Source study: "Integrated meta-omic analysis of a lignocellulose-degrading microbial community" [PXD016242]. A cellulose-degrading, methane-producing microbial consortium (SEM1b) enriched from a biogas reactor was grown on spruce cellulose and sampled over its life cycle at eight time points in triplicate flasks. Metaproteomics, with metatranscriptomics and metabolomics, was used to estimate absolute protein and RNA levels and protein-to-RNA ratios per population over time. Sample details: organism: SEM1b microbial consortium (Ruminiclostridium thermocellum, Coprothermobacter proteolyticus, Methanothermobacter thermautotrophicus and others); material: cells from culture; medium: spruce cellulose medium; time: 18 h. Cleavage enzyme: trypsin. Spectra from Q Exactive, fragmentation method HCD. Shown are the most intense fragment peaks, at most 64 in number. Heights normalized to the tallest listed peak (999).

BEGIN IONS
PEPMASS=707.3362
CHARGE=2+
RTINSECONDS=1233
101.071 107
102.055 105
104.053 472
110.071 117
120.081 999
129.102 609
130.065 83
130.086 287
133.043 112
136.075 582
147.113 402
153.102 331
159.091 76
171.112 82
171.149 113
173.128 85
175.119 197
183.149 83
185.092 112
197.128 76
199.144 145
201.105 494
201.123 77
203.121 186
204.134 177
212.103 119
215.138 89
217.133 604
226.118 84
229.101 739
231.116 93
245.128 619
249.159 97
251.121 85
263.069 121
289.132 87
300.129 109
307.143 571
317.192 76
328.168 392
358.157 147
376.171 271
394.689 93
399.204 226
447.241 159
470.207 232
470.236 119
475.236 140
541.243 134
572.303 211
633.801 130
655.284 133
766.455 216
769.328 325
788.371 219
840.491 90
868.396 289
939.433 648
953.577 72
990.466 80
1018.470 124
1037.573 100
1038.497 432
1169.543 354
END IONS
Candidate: FPMVAVNNAYC[+57.0215]K, probability 99%
Formula: C63H96N16O17S2
Calculated monoisotopic mass: 1412.6581 Da
Cleavages seen: 11 of 11
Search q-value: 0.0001
Organism: Acetivibrio thermocellus
Residues the ladder does not order: none
Peak annotations: Imm-F 120.081, int. PM 229.101, y8+ 939.433, b2+ 245.128, y1-H2O+ 129.102, a2+ 217.133, Imm-Y 136.075, y2+ 307.143, int. PM-CO 201.105, Imm-M 104.053, y9+ 1038.497, y1+ 147.113, int. PMV 328.168, y10+ 1169.543, y6+ 769.328, y7+ 868.396, y1-NH3+ 130.086, b3+ 376.171, y3+ 470.207, int. PMVA 399.204, int. MV-CO 203.121, a4+ 447.241, b3-H2O+ 358.157, b4+ 475.236, y4+ 541.243, y5+ 655.284, y11++ 633.801, Imm-C(cam) 133.043, int. NNA 300.129, int. MV 231.116, y2-H2O+ 289.132, int. VA 171.112